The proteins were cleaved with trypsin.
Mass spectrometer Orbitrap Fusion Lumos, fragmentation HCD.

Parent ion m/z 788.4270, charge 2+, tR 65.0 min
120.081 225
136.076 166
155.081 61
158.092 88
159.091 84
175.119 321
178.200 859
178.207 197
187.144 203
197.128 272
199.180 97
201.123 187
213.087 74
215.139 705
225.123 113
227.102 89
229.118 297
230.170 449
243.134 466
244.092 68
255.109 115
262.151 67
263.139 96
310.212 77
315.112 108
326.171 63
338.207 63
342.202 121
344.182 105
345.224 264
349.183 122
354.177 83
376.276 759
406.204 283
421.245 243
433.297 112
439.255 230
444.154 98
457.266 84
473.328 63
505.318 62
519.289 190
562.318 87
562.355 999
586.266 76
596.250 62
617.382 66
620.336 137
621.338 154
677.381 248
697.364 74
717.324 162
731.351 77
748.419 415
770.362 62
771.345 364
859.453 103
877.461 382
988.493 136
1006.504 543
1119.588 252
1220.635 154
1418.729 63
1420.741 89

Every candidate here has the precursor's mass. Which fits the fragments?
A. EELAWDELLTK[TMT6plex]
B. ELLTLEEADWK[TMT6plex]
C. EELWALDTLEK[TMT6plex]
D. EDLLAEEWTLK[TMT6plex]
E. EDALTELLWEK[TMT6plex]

B

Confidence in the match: 99%
Explained peaks: 562.355 = y2 | 376.276 = y1 | 215.139 = a2 | 1006.504 = y6 | 243.134 = b2 | 230.170 = tag ion | 748.419 = y4 | 877.461 = y5 | 1119.588 = y7 | 677.381 = y3 | 439.255 = b4-H2O | 1220.635 = y8 | 988.493 = y6-H2O | 225.123 = b2-H2O | 344.182 = TLE internal | 859.453 = y5-H2O | 159.091 = imm W | 457.266 = b4 | 338.207 = b3-H2O | 326.171 = TLE-H2O internal